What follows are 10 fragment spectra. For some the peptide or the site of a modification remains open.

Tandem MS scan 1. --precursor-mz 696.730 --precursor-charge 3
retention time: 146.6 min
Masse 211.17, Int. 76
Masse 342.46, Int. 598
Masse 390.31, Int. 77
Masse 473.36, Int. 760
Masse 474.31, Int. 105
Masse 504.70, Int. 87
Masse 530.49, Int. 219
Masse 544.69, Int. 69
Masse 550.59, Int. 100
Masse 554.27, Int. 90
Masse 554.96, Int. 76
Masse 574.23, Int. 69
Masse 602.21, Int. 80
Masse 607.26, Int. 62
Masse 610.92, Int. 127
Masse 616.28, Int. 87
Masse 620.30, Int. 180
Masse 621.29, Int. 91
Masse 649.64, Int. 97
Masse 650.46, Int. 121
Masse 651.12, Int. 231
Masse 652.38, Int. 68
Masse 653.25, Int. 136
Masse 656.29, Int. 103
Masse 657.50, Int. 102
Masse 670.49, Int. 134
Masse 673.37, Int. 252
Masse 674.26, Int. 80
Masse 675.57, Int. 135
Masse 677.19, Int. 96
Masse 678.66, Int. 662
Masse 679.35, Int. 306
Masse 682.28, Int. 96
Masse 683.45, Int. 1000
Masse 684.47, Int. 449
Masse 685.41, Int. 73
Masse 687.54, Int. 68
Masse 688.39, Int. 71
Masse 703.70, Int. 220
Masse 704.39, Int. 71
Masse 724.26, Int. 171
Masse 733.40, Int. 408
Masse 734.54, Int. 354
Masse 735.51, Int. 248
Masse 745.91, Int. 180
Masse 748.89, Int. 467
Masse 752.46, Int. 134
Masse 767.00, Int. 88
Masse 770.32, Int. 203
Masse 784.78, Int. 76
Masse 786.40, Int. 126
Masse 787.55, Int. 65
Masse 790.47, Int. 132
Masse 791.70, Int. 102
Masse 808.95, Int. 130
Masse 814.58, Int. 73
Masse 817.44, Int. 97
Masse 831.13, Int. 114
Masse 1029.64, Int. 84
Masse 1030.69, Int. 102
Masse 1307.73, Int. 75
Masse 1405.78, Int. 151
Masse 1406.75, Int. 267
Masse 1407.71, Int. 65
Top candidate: LFEMVLGPAAYNVPLPK(+229.16)
Match probability: 99%
Molecular formula: C97[13C]4H159N20[15N]O24S
Calculated mass: 2087.1692 Da
Bonds covered: 8 of 16
From protein: MICOS complex subunit MIC60 (IMMT, Q16891)
Taxon: Homo sapiens
Precursor neutral mass: 2087.168 Da
Residues the ladder does not order: L1-E3, P8-A10, Y11-V13, P14-L15, P16-K17
Peak annotations:
ion	m/z
y2	473.36
y4	683.45
y4^2	342.46
y7^2	530.49
y11^2	678.66
y13^2	784.78
b3	390.31
b5	620.30
b6	733.40
b7	790.47
b10	1029.64
b13	1405.78
b13^2	703.70
y2+i	474.31
b5+i	621.29
y4+i	684.47

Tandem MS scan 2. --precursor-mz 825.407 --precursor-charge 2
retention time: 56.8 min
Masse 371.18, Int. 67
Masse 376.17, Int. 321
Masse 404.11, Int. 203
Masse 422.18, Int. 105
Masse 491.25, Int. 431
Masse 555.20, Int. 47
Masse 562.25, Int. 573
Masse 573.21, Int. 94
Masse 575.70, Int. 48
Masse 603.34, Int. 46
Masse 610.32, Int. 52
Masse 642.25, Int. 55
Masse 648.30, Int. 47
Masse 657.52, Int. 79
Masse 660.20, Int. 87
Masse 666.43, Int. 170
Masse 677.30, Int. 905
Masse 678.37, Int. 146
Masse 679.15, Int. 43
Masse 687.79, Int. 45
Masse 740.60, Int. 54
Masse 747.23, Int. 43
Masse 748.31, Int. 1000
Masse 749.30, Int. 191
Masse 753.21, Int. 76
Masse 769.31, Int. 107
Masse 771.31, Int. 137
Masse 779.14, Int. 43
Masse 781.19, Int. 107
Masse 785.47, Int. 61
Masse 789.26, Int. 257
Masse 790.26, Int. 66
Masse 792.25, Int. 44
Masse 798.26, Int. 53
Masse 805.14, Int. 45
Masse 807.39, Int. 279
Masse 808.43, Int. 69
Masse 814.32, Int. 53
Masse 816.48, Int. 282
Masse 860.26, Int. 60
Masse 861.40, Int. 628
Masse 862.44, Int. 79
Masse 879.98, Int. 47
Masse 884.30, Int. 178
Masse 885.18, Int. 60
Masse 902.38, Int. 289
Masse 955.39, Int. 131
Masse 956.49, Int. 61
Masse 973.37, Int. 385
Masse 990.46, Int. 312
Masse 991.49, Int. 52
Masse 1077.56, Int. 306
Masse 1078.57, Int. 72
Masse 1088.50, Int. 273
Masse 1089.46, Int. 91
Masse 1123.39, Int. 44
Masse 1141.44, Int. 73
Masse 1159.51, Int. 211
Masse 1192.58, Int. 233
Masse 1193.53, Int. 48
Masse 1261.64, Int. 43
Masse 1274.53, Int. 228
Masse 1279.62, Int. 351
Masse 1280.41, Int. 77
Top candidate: LGEASDSELADADK(+229.16)
Match probability: 99%
Molecular formula: C65[13C]4H113N16[15N]O29
Calculated mass: 1648.7995 Da
Bonds covered: 11 of 13
From protein: Centrosomal protein of 170 kDa (CEP170, Q5SW79)
Taxon: Homo sapiens
Precursor neutral mass: 1648.799 Da
Residues the ladder does not order: G2-A4
Peak annotations:
ion	m/z
y1	376.17
y2	491.25
y3	562.25
y4	677.30
y5	748.31
y6	861.40
y7	990.46
y8	1077.56
y9	1192.58
y10	1279.62
y13^2	769.31
b4	371.18
b6	573.21
b7	660.20
b8	789.26
b9	902.38
b10	973.37
b11	1088.50
b12	1159.51
b13	1274.53
y10-18	1261.64
b6-18	555.20
b7-18	642.25
b8-18	771.31
b9-18	884.30
b10-18	955.39
b12-18	1141.44
prec-18^2	816.48
y4+i	678.37
y5+i	749.30
b8+i	790.26
y6+i	862.44
b9-18+i	885.18
b10-18+i	956.49
y7+i	991.49
y8+i	1078.57
b11+i	1089.46
y9+i	1193.53

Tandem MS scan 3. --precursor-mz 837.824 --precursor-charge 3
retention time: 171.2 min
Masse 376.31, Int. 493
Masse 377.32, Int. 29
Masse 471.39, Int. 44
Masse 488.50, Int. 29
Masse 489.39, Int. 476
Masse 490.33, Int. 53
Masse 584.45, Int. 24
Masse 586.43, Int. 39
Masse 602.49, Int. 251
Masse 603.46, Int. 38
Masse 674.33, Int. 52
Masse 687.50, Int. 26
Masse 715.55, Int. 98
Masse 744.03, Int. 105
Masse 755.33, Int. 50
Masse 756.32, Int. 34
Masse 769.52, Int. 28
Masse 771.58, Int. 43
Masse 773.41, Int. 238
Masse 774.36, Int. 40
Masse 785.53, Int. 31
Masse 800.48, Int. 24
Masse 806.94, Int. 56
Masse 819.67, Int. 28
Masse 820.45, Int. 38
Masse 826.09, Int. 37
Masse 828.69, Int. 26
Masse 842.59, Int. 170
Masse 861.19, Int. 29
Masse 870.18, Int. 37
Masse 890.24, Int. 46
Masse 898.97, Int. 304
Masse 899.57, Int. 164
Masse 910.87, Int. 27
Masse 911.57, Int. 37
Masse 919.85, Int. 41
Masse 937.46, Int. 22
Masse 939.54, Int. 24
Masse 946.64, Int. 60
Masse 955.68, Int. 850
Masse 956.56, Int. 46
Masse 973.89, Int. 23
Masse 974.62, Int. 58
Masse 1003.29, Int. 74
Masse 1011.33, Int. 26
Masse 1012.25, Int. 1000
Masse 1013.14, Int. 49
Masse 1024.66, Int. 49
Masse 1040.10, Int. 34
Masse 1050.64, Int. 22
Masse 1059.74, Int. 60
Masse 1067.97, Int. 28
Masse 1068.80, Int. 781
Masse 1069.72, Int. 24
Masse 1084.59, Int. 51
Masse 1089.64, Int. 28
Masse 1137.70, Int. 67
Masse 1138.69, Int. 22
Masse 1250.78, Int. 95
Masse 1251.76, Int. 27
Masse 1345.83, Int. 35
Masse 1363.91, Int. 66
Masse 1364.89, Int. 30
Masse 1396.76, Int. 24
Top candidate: AASQSTQVPTITEGVAAALLLLK(+229.16)
Match probability: 90%
Molecular formula: C109[13C]4H196N27[15N]O35
Calculated mass: 2510.4522 Da
Bonds covered: 9 of 22
From protein: Stalled ribosome sensor GCN1 (GCN1, Q92616)
Taxon: Homo sapiens
Precursor neutral mass: 2510.450 Da
Residues the ladder does not order: A1-Q7, P9-I11, T12-A17
Peak annotations:
ion	m/z
y1	376.31
y2	489.39
y3	602.49
y4	715.55
y5	828.69
y6	899.57
y15^2	870.18
y16^2	919.85
b7	674.33
b8	773.41
b11	1084.59
b17^2	806.94
b18^2	842.59
b19^2	898.97
b20^2	955.68
b21^2	1012.25
b22^2	1068.80
y2-18	471.39
y1+i	377.32
y2+i	490.33
y3+i	603.46
b8+i	774.36

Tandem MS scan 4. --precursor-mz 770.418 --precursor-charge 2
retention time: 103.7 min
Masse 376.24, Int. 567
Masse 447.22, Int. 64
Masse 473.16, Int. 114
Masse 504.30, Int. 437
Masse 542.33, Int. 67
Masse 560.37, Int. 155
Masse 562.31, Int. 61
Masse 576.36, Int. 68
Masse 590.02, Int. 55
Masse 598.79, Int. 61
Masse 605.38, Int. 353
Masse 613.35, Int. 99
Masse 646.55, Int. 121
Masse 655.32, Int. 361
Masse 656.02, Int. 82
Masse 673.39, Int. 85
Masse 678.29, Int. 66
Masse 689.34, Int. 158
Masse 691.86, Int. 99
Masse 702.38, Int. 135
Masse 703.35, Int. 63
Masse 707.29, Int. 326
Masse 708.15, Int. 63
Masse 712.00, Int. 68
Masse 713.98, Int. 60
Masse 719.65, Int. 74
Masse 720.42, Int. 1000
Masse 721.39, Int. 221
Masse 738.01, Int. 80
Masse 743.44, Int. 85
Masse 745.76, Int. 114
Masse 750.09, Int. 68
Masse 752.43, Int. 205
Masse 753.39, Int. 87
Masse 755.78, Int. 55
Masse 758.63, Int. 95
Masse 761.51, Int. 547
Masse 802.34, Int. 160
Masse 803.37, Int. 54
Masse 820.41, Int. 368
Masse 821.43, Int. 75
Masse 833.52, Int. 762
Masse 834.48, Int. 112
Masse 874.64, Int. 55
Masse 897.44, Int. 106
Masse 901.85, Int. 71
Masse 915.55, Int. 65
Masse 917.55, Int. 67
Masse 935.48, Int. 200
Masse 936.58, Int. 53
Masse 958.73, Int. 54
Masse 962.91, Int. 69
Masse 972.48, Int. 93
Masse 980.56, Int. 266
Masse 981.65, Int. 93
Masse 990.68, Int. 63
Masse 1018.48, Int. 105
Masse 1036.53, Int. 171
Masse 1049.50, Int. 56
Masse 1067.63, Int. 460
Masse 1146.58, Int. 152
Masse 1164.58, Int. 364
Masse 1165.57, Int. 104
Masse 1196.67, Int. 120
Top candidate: VMLESFIDTQK(+229.16)
Match probability: 99%
Molecular formula: C66[13C]4H115N14[15N]O21S
Calculated mass: 1538.8217 Da
Bonds covered: 9 of 10
From protein: DNA replication licensing factor MCM2 (MCM2, P49736)
Taxon: Homo sapiens
Precursor neutral mass: 1538.821 Da
Residues the ladder does not order: V1-M2
Peak annotations:
ion	m/z
y1	376.24
y2	504.30
y3	605.38
y4	720.42
y5	833.52
y6	980.56
y7	1067.63
y8	1196.67
y8^2	598.79
y9^2	655.32
b4	473.16
b5	560.37
b6	707.29
b7	820.41
b8	935.48
b9	1036.53
b10	1164.58
y4-18	702.38
y7-18	1049.50
y9-18^2	646.55
b5-18	542.33
b6-18	689.34
b7-18	802.34
b8-18	917.55
b9-18	1018.48
b10-18	1146.58
prec-18^2	761.51
b6+i	708.15
y4+i	721.39
b7-18+i	803.37
b7+i	821.43
y5+i	834.48
b8+i	936.58
y6+i	981.65
b10+i	1165.57

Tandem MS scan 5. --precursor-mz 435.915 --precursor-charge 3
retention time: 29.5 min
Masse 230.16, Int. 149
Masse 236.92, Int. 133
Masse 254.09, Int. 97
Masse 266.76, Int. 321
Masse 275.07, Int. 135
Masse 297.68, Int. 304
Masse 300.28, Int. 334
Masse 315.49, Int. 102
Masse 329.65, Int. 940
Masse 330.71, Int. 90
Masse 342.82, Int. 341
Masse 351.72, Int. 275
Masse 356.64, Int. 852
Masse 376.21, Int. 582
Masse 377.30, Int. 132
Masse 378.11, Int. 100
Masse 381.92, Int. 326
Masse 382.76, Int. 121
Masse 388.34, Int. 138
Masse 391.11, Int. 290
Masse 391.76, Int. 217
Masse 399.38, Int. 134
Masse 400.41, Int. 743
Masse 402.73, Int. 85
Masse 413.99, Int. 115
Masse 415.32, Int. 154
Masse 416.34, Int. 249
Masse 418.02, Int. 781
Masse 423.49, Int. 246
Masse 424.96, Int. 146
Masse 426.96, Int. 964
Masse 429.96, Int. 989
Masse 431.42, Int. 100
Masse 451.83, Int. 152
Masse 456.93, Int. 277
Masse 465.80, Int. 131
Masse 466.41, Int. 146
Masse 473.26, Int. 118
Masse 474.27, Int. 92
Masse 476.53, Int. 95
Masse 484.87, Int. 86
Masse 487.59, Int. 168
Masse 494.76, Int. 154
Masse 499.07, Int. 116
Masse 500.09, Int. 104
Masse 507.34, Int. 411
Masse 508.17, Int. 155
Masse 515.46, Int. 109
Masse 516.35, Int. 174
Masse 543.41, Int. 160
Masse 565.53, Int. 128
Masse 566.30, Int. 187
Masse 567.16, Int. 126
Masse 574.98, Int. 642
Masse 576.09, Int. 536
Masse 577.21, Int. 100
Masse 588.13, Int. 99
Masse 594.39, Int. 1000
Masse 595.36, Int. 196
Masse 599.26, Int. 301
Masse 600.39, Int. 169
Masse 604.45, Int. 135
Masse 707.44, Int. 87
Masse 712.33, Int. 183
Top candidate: HHPQVLSMK(+229.16)
Match probability: 99%
Molecular formula: C55[13C]4H97N16[15N]O14S
Calculated mass: 1304.7226 Da
Bonds covered: 5 of 8
From protein: Bifunctional purine biosynthesis protein ATIC (ATIC, P31939)
Taxon: Homo sapiens
Precursor neutral mass: 1304.723 Da
Residues the ladder does not order: P3-V5
Peak annotations:
ion	m/z
y1	376.21
y2	507.34
y3	594.39
y4	707.44
y7^2	516.35
b2	275.07
b5	599.26
b5^2	300.28
b6	712.33
b6^2	356.64
b7^2	400.41
b8^2	465.80
prec-18^3	429.96
y1+i	377.30
y2+i	508.17
y3+i	595.36

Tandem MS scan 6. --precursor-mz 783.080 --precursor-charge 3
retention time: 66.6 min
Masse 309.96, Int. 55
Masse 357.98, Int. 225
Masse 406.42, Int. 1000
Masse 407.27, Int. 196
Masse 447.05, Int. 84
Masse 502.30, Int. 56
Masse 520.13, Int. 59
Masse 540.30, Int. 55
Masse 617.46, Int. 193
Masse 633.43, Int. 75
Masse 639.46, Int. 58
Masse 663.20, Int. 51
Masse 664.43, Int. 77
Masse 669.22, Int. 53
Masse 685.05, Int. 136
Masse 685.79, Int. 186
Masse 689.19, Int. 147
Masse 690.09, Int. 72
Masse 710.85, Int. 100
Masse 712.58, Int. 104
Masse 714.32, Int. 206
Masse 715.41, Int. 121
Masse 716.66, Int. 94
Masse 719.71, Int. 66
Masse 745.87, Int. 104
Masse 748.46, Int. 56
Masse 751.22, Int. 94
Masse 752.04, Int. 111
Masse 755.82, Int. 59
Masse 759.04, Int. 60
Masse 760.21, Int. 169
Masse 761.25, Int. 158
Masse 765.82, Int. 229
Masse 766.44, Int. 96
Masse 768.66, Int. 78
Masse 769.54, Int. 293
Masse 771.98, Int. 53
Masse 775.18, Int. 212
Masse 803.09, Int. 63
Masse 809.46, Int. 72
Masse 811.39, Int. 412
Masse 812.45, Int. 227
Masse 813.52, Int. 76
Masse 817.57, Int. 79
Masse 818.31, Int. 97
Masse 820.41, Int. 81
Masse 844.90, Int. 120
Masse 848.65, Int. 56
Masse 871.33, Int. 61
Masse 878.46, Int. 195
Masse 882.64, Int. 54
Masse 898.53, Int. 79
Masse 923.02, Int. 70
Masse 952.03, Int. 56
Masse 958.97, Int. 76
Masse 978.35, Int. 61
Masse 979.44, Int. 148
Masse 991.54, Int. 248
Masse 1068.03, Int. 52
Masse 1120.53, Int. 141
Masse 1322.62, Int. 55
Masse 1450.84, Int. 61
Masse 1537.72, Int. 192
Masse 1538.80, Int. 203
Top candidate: DFVAPHLAQPTGSQSPPPGSK(+229.16)
Match probability: 90%
Molecular formula: C102[13C]4H164N27[15N]O32
Calculated mass: 2346.2171 Da
Bonds covered: 6 of 20
From protein: FAST kinase domain-containing protein 4 (TBRG4, Q969Z0)
Taxon: Homo sapiens
Precursor neutral mass: 2346.218 Da
Residues the ladder does not order: D1-Q9, P10-Q14, G19-K21
Peak annotations:
ion	m/z
y3	520.13
y4	617.46
y5	714.32
y6	811.39
y6^2	406.42
y7	898.53
y12^2	685.05
b9	979.44
b16^2	817.57
b15-18^2 or b15-17^2	760.21
y5+i	715.41
y6+i	812.45

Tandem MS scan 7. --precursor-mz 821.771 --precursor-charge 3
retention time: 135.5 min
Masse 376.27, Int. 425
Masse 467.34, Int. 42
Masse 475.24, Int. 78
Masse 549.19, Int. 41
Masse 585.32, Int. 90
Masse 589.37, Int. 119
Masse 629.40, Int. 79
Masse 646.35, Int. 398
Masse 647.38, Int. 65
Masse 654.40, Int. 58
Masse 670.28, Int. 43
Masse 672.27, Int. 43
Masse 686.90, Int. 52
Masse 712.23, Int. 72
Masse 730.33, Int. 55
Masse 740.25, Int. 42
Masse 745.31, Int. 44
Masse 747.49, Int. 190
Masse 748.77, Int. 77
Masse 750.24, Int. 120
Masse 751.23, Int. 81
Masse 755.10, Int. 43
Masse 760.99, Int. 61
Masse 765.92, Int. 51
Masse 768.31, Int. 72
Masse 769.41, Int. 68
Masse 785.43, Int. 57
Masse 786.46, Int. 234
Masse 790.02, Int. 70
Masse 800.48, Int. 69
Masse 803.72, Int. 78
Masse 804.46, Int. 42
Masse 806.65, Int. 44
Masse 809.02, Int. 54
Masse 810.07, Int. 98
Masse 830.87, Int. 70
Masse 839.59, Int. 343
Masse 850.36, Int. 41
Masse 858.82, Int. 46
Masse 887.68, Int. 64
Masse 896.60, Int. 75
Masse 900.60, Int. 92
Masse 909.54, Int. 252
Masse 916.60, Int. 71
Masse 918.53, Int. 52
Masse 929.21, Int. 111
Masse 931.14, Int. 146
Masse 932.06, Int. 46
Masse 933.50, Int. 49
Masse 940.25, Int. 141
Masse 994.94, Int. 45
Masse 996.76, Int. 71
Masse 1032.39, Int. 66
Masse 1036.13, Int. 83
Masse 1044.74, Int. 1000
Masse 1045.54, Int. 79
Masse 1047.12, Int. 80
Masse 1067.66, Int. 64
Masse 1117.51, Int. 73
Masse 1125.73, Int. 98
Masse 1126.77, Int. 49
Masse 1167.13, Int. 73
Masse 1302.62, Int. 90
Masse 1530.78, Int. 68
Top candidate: M(+15.99)EPPRGPPANGAEPSRAVGTVK(+229.16)
Match probability: 70%
Precursor neutral mass: 2462.291 Da
Peak annotations:
ion	m/z
y1	376.27
y6	803.72
b21^2	1044.74
y6-17	786.46
y9-18	1125.73
b13-18	1302.62

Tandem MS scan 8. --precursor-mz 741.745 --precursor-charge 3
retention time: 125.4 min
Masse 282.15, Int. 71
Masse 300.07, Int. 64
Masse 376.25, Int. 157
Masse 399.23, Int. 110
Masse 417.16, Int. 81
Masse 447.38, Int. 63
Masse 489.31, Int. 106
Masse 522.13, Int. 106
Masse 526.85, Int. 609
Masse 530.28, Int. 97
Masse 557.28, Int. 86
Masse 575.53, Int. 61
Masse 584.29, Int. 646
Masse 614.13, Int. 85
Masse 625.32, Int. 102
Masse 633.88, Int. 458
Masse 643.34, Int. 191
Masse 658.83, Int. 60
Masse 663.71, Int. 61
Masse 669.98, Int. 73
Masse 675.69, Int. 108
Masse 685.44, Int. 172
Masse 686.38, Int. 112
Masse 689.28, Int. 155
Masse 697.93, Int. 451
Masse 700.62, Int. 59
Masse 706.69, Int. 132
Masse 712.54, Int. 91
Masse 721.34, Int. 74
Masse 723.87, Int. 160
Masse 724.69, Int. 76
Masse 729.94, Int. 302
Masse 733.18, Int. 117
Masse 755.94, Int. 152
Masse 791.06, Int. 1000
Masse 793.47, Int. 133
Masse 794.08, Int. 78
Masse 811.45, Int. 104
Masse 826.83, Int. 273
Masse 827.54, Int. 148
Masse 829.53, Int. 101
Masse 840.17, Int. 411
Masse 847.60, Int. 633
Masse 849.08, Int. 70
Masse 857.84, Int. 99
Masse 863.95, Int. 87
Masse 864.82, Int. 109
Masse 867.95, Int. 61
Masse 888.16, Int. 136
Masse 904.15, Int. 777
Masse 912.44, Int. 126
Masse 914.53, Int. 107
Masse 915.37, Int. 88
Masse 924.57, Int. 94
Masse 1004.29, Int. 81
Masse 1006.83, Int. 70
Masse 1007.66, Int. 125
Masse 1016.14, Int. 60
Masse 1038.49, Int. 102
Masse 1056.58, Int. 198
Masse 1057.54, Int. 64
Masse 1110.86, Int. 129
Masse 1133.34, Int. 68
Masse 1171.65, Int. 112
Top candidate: DTTVIIWQVDPDTHLLK(+229.16)
Match probability: 99%
Molecular formula: C99[13C]4H164N23[15N]O30
Calculated mass: 2222.2150 Da
Bonds covered: 10 of 16
From protein: WD repeat-containing protein 26 (WDR26, Q9H7D7)
Taxon: Homo sapiens
Precursor neutral mass: 2222.213 Da
Residues the ladder does not order: D1-T2, T3-V4, P11-L15
Peak annotations:
ion	m/z
y1	376.25
y2	489.31
y7^2	526.85
y8^2	584.29
y9^2	633.88
y10^2	697.93
y11^2	791.06
y12^2	847.60
y13^2	904.15
y15^2	1004.29
y15^3	669.98
b4	417.16
b5	530.28
b6	643.34
b7	829.53
b9	1056.58
b10	1171.65
b15^2	867.95
b16^2	924.57
y4-18	721.34
y8-18^2	575.53
b3-18	300.07
b4-18	399.23
b9-18	1038.49
b14^2 or b7-18	811.45
b9+i	1057.54

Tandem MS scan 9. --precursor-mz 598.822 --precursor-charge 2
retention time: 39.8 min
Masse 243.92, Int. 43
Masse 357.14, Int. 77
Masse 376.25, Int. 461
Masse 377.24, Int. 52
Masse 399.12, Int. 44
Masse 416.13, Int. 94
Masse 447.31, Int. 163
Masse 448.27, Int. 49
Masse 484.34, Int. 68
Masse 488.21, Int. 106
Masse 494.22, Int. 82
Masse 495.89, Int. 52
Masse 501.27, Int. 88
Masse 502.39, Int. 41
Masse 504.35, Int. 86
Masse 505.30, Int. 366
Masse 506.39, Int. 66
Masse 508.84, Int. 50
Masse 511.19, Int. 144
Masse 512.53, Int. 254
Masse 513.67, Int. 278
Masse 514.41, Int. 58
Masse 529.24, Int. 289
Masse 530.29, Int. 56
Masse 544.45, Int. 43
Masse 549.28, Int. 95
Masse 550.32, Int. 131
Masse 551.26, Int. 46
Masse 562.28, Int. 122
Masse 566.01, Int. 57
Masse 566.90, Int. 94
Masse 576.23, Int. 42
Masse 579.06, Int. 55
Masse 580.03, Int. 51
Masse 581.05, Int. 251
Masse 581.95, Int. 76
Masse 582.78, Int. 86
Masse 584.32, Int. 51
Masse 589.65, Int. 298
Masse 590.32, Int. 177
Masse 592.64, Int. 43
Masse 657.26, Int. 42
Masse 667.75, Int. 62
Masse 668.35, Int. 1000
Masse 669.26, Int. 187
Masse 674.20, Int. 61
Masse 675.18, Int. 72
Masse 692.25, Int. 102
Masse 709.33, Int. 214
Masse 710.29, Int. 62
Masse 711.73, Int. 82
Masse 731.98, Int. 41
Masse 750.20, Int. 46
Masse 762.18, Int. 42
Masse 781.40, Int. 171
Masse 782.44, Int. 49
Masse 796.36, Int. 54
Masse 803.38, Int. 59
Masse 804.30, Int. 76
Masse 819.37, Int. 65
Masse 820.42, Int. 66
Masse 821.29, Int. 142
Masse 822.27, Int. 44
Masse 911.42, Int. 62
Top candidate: TANEIYEK(+229.16)
Match probability: 99%
Molecular formula: C50[13C]4H86N11[15N]O18
Calculated mass: 1195.6288 Da
Bonds covered: 4 of 7
From protein: ORC ubiquitin ligase 1 (OBI1, Q5W0B1)
Taxon: Homo sapiens
Precursor neutral mass: 1195.629 Da
Residues the ladder does not order: T1-E4
Peak annotations:
ion	m/z
y1	376.25
y2	505.30
y3	668.35
y4	781.40
b4	416.13
b5	529.24
b6	692.25
b7	821.29
y2-17	488.21
b4-17	399.12
b5-18	511.19
b6-18	674.20
b6-17	675.18
b7-18	803.38
b7-17	804.30
a5	501.27
prec-18^2	589.65
y1+i	377.24
y2+i	506.39
b5+i	530.29
y3+i	669.26
y4+i	782.44
b7+i	822.27

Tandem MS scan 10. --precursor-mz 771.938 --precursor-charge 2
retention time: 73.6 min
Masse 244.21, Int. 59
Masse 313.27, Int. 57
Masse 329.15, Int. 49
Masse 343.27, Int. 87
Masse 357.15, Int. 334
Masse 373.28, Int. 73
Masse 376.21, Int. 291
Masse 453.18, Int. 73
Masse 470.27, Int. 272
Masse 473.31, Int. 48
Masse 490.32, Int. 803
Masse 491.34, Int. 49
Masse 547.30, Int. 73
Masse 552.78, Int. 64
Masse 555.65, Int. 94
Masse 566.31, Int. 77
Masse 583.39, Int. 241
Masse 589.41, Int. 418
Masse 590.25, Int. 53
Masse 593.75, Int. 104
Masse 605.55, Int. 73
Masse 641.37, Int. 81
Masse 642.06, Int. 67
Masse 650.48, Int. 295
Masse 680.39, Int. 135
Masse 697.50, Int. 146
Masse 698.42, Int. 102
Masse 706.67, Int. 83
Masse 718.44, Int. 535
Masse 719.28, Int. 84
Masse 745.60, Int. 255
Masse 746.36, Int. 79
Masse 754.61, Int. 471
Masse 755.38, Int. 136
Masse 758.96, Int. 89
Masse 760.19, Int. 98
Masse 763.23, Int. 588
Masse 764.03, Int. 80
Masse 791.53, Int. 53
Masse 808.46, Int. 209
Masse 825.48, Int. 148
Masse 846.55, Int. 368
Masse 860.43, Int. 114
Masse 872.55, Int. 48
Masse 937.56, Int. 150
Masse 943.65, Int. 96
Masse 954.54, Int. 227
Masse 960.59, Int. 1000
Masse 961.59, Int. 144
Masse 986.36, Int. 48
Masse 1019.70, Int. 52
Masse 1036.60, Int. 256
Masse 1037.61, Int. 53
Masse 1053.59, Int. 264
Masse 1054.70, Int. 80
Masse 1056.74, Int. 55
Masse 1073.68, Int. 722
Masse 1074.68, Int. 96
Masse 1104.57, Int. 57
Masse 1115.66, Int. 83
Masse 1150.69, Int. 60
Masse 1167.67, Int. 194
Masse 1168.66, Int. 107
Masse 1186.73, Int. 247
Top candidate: NELLLNQEVNK(+229.16)
Match probability: 99%
Molecular formula: C64[13C]4H116N17[15N]O22
Calculated mass: 1541.8616 Da
Bonds covered: 9 of 10
From protein: Nesprin-2 (SYNE2, Q8WXH0)
Taxon: Homo sapiens
Precursor neutral mass: 1541.861 Da
Residues the ladder does not order: N1-E2
Peak annotations:
ion	m/z
y1	376.21
y2	490.32
y3	589.41
y4	718.44
y5	846.55
y6	960.59
y7	1073.68
y8	1186.73
y9^2	650.48
b2	244.21
b3	357.15
b4	470.27
b5	583.39
b6	697.50
b7	825.48
b8	954.54
b9	1053.59
b10	1167.67
y2-17	473.31
y7-17	1056.74
b4-17	453.18
b5-17	566.31
b6-17	680.39
b7-17	808.46
b8-17	937.56
b9-17	1036.60
b10-17	1150.69
a3	329.15
prec-18^2	763.23
y2+i	491.34
y3+i	590.25
y4+i	719.28
y6+i	961.59
b9-17+i	1037.61
b9+i	1054.70
y7+i	1074.68
b10+i	1168.66

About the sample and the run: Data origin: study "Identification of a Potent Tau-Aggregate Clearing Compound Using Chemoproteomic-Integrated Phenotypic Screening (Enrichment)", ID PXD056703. Sample organism: Homo sapiens. Experimental condition: strain: SH-SY5Y; material: cell lysate; extract: streptavidin enrichment of probe-labelled proteins. Proteolysis was carried out with trypsin. How were the spectra acquired? On Orbitrap Fusion Lumos, using CID. Fragments were measured at unit resolution, so match them within 0.5 m/z.